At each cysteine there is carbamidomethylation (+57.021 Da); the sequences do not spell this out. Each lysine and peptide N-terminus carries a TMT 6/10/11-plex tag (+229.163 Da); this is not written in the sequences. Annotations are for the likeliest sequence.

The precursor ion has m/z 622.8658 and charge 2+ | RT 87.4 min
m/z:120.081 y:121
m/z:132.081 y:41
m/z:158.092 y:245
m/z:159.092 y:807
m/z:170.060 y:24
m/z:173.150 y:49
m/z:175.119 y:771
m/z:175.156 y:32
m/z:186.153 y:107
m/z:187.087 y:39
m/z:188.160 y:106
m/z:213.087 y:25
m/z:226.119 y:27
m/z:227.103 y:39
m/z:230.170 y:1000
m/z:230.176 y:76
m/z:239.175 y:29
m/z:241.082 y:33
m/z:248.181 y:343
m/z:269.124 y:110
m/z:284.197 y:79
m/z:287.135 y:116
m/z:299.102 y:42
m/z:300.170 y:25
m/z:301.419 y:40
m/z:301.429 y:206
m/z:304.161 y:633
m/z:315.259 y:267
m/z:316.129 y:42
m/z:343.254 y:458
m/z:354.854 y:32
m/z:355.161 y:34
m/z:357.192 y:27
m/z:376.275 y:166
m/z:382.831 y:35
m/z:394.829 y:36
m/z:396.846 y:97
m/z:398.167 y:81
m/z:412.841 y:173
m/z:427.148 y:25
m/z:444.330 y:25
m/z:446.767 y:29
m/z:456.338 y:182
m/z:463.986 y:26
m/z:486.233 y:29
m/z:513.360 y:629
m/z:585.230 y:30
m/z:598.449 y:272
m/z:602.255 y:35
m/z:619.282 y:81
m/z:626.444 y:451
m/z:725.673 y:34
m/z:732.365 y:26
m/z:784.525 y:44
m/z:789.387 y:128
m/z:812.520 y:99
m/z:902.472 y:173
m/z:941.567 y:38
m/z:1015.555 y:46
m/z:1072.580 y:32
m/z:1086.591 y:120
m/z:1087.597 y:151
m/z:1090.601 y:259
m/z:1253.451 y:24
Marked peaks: 175.119 (y1 +R), 304.161 (y2 +E), 619.282 (y4 +WE), 732.365 (y5 +L), 789.387 (y6 +G), 902.472 (y7 +L), 343.254 (b1 +L), 456.338 (b2 +L), 513.360 (b3 +G), 626.444 (b4 +L), 812.520 (b5 +W), 941.567 (b6 +E), 158.092 (y1-NH3), 287.135 (y2-NH3), 602.255 (y4-NH3), 315.259 (a1), 598.449 (a4), 784.525 (a5), 284.197 (int(LGL)), 300.170 (int(LW)), 316.129 (int(WE)), 357.192 (int(GLW)), 486.233 (int(GLWE)), 159.092 (imm(W)), 230.170 (cleaved tag)
Proposed sequence: LLGLWEER [0.99]
Modified residues: only the fixed ones; Molecular formula: C55[13C]4H94N13[15N]O15; Error: +3.4 ppm; Matched intensity: 69%; Cleavages seen: 7 of 7; Protein match: Spectrin beta chain (Sptbn4, Q8VIE5); Position in protein: 1180-1187; Protein's organism: Mus musculus

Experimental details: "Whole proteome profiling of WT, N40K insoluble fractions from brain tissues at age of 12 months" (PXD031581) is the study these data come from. Sample origin: Mus musculus. Experimental condition: run type: fraction series; material: hippocampus; time: 12 months of age; extract: RIPA-insoluble fraction (8 M urea, 2% SDS); tmt mix: wild type and N40K transgenic; fraction: 28. Digestion protease: trypsin. Instrument used: Q Exactive HF. Fragmentation used: HCD.